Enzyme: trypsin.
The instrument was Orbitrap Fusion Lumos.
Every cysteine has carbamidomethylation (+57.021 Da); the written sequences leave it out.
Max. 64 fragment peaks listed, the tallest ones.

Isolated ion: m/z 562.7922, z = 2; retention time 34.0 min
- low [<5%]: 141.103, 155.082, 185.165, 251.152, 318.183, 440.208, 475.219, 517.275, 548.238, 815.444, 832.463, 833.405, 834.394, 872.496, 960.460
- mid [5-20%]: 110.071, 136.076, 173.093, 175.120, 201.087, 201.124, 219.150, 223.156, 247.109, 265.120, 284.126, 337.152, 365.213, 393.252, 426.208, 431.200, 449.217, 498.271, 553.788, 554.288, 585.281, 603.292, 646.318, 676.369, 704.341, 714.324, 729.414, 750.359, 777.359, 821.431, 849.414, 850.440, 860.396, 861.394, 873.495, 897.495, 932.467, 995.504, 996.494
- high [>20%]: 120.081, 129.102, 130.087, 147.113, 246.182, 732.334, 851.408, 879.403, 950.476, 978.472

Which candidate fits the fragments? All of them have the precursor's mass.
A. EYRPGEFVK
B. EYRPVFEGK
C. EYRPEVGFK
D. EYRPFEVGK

EYRPGEFVK (A).

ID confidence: high, 99%
Marked peaks:
imm. F: 120.081
y1-H2O: 129.102
y1-NH3: 130.087
imm. Y: 136.076
y1: 147.113
PG internal: 155.082
y2: 246.182
a2: 265.120
PGE internal: 284.126
y3: 393.252
b7^2: 440.208
b3: 449.217
y8^2: 498.271
parent-H2O^2: 553.788
parent-H2O^2 M+1: 554.288
b5-H2O: 585.281
b5: 603.292
y6: 676.369
a6: 704.341
b6-H2O: 714.324
b6: 732.334
y7-NH3: 815.444
y7: 832.463
a7: 851.408
b7-H2O: 861.394
b7: 879.403
a8: 950.476
b8-H2O: 960.460
b8: 978.472